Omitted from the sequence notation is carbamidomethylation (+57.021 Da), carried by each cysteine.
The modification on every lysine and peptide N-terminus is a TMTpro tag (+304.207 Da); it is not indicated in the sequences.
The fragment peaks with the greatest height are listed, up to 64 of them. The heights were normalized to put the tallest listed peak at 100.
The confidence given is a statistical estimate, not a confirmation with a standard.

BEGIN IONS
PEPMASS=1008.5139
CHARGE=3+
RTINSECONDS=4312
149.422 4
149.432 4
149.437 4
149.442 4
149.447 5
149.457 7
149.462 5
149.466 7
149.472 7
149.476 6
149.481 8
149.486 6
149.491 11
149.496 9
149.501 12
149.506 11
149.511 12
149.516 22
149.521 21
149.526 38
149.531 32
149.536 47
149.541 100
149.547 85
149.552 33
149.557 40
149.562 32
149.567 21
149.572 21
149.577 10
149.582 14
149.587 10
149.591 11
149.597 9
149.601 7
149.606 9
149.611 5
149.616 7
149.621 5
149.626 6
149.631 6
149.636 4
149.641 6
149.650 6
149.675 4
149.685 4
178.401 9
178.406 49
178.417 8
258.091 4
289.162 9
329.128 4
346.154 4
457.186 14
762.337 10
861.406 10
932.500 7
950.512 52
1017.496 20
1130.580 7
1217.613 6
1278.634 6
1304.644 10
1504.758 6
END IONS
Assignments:
b7	950.512
y10	1017.496
y7	762.337
y13	1304.644
y8	861.406
y2	289.162
b7-H2O	932.500
y11	1130.580
b10	1278.634
y15	1504.758
y12	1217.613
Candidates, best first:
1. ALSGSTEPCAQLSISSIGVVGTAEDNR: 90%
Modified residues: only the fixed ones | Molecular formula: C119[13C]7H212N34[15N]2O47S | Backbone bonds with an ion: 10 of 26 | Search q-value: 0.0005 | Precursor neutral mass: 3022.520 Da | Residues whose order the peaks leave open: A1-E7, P8-A10, Q11-L12, S13-I14, G18-V19, G21-D25, N26-R27

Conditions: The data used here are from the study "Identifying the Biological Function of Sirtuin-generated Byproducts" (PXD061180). Species: Homo sapiens. Conditions of this sample: strain: HCT116; material: cell lysate; extract: soluble fraction after 48-58 °C heat gradient; multiplexed treatments: water control, O-acetyl-ADP-ribose, ADP-ribose, nicotinamide, NAD, AMP (1 mM each). Digestion: trypsin. Which instrument and fragmentation? Orbitrap Fusion Lumos and HCD.